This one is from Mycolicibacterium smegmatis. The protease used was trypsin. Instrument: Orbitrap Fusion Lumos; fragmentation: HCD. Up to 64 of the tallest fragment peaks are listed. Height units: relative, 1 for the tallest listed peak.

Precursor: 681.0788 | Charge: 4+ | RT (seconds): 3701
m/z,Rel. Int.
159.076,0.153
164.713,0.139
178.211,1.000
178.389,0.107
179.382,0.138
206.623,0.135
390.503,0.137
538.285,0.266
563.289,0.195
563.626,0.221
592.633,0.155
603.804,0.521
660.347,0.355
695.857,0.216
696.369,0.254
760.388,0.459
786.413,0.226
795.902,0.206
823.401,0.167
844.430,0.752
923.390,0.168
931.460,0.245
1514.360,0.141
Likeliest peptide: DAPEQGVYSSPAEAIMAMDRGALSVR
Probability: 90%
Elemental formula: C114H185N33O40S2; Calculated monoisotopic mass: 2720.2898 Da; Matched intensity: 53%; Backbone bonds with an ion: 7 of 25; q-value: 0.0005; Protein's organism: Mycolicibacterium smegmatis; Residues the ladder does not order: D1-Y8, E13-A14, A17-R26
Marked peaks:
ion	m/z
a2	159.076
y10(2+)	538.285
y16(3+)	563.289
y16(3+)+i	563.626
y11(2+)	603.804
y12(2+)	660.347
y14(2+)	760.388
y15(2+)	795.902
y16(2+)	844.430
y18(2+)	931.460